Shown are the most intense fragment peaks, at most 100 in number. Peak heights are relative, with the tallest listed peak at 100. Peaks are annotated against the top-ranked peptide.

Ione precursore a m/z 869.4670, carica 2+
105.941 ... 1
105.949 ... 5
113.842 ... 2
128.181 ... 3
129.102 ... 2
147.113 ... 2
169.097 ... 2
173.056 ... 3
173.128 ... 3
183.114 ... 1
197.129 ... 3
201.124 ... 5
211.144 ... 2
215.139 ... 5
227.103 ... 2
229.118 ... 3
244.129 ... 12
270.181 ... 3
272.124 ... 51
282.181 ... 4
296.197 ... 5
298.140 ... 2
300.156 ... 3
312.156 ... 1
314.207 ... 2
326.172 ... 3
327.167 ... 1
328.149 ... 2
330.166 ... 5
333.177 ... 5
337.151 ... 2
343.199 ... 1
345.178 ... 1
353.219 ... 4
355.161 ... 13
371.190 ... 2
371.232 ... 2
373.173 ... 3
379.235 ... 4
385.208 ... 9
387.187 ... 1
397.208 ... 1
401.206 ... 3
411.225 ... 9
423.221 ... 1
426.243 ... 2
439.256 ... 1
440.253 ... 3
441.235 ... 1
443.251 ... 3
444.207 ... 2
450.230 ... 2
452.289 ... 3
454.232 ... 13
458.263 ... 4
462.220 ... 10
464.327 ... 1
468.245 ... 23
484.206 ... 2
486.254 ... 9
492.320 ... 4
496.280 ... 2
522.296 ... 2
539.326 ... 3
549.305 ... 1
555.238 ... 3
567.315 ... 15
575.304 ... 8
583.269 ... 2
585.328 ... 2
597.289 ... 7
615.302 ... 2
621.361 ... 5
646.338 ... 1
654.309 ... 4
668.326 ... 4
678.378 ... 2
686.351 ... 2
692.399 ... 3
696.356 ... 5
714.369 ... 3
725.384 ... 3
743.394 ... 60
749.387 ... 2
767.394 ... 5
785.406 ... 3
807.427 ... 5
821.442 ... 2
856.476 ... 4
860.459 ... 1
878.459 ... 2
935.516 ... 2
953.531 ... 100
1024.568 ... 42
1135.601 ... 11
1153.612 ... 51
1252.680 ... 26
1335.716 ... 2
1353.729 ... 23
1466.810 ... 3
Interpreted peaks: 147.11 = y1; 333.18 = y3; 462.22 = y4; 575.30 = y5; 646.34 = y6; 743.39 = y7; 856.48 = y8; 953.53 = y9; 1024.57 = y10; 1153.61 = y11; 1252.68 = y12; 1353.73 = y13; 1466.81 = y14; 173.06 = b2; 272.12 = b3; 385.21 = b4; 486.25 = b5; 585.33 = b6; 714.37 = b7; 785.41 = b8; 129.10 = y1-H2O; 444.21 = y4-H2O; 725.38 = y7-H2O; 935.52 = y9-H2O; 1135.60 = y11-H2O; 1335.72 = y13-H2O; 468.25 = b5-H2O; 567.32 = b6-H2O; 696.36 = b7-H2O; 767.39 = b8-H2O; 244.13 = a3; 458.26 = a5; 860.46 = p-H2O^2; 169.10 = internal-AP; 173.13 = internal-TV-CO; 183.11 = internal-TV-H2O; 197.13 = internal-LT-H2O; 201.12 = internal-TV; 211.14 = internal-PL; 215.14 = internal-LT; 229.12 = internal-VE; 270.18 = internal-GVL; 282.18 = internal-APL; 296.20 = internal-VLT-H2O; 298.14 = internal-EAP; 300.16 = internal-VEA; 312.16 = internal-TVE-H2O; 314.21 = internal-VLT; 330.17 = internal-TVE; 371.19 = internal-AIEG; 371.23 = internal-GVLT; 379.24 = internal-APLP; 397.21 = internal-VEAP; 401.21 = internal-TVEA; 411.23 = internal-EAPL; 443.25 = internal-LTVE; 492.32 = internal-PLPAI; 597.29 = internal-PAIEGE; 621.36 = internal-PLPAIE
Suggested sequence: DGVLTVEAPLPAIEGEK (confidence 99%)
PTMs: none
Calculated monoisotopic mass: 1736.9196 Da
Error: -0.1 ppm
Bond coverage: 14 of 16
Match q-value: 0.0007
Organism: Periplaneta americana
Measured neutral mass: 1736.919 Da
Residues the ladder does not order: D1-G2, G15-E16

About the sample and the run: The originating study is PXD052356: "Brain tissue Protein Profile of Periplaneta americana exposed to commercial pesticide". The sample originates from Periplaneta americana. Experimental condition: material: brain tissue; treatment: commercial pesticide (Laxman Rekha). Protease for the digest: trypsin. Recorded with HCD fragmentation (instrument: Q Exactive).